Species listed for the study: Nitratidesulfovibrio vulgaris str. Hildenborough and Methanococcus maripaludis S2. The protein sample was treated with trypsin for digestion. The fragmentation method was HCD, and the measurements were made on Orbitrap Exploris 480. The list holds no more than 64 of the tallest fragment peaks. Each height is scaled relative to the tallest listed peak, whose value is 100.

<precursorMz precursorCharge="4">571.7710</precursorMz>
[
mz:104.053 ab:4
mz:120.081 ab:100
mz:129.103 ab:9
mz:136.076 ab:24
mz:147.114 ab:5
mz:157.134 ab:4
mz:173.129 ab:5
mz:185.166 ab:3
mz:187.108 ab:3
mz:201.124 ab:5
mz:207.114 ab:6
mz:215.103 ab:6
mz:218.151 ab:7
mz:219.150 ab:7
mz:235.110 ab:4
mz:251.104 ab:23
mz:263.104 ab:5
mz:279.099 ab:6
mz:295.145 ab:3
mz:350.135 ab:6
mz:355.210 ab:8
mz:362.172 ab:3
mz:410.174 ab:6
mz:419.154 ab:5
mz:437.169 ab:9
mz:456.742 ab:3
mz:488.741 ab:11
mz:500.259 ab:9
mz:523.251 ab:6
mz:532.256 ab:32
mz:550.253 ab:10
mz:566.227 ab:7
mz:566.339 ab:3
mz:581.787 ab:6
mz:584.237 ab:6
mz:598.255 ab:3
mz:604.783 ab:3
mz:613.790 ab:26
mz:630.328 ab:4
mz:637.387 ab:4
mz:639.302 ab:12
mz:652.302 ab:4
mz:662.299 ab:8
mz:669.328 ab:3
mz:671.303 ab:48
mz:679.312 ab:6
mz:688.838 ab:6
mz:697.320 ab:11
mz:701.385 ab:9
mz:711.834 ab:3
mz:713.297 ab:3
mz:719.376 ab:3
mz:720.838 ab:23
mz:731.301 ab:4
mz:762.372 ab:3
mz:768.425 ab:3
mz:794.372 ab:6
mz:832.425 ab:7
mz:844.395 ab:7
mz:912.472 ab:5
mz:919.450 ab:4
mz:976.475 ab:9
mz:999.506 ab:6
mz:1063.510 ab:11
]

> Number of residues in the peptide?
Residue count: 20.

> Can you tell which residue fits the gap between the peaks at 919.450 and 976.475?
Delta = 57.025; match: glycine (G) (residue mass 57.021).

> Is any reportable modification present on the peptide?
Yes, namely oxidation on M16.

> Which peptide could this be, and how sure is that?
ISSFDFFVDYSGSMAM[Oxidation]KHAK
Probability: 0.95

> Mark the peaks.
104.053  imm M
120.081  imm F
129.103  y1-18
136.076  imm Y
147.114  y1
173.129  a2
187.108  internal-VD-28
201.124  b2
207.114  internal-SF-28
215.103  internal-VD
218.151  y2
235.110  internal-SF
251.104  internal-YS
263.104  internal-FD
279.099  internal-DY
295.145  internal-FF
350.135  internal-SFD
355.210  y3
362.172  internal-FVD
410.174  internal-FDF
437.169  internal-SSFD
456.742  y9-64^2
488.741  y9^2
500.259  y10-64^2
523.251  y10-18^2
532.256  y10^2
550.253  b5
581.787  y11-64^2
604.783  y11-18^2
613.790  y11^2
639.302  y12-64^2
662.299  y12-18^2
669.328  a6
671.303  y12^2
679.312  b6-18
688.838  y13-64^2
697.320  b6
701.385  y6
711.834  y13-18^2
720.838  y13^2
762.372  y14-64^2
768.425  y7-64
794.372  y14^2
832.425  y7
844.395  b7
912.472  y9-64
919.450  y8
976.475  y9
999.506  y10-64
1063.510  y10